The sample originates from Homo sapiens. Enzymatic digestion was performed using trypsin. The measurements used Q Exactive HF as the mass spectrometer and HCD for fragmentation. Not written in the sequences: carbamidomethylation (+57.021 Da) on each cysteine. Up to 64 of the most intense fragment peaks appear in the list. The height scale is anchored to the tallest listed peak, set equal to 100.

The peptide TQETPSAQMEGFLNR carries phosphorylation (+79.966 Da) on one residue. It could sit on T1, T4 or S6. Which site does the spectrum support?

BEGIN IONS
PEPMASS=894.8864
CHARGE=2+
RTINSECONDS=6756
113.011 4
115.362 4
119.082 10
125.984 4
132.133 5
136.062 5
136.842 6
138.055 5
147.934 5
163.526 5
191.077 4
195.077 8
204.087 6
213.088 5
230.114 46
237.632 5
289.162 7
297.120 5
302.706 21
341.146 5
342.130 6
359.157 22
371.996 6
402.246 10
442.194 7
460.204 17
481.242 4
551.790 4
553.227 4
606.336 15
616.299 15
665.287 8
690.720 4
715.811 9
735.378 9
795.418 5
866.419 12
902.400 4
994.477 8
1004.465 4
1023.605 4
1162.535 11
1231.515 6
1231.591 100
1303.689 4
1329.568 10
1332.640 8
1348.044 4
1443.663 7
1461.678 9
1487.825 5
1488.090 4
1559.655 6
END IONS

Agreement with b4 at 460.204, y11++ at 665.287 and y11 at 1329.568 is found for S6 but not for T4. The ion evidence from b2 at 230.114, b3 at 359.157 and b4 at 460.204 matches a modified S6 and not a modification on T1. TQETPS[Phospho]AQMEGFLNR, modified at S6.

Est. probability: 99%
Marked peaks:
* 213.088 = b2-NH3
* 230.114 = b2
* 289.162 = y2
* 341.146 = b3-H2O
* 342.130 = b3-NH3
* 359.157 = b3
* 402.246 = y3
* 442.194 = b4-H2O
* 460.204 = b4
* 606.336 = y5
* 616.299 = y11-H3PO4++
* 665.287 = y11++
* 715.811 = y12++
* 735.378 = y6
* 866.419 = y7
* 994.477 = y8
* 1231.591 = y11-H3PO4
* 1329.568 = y11
* 1332.640 = y12-H3PO4
* 1461.678 = y13-H3PO4
* 1559.655 = y13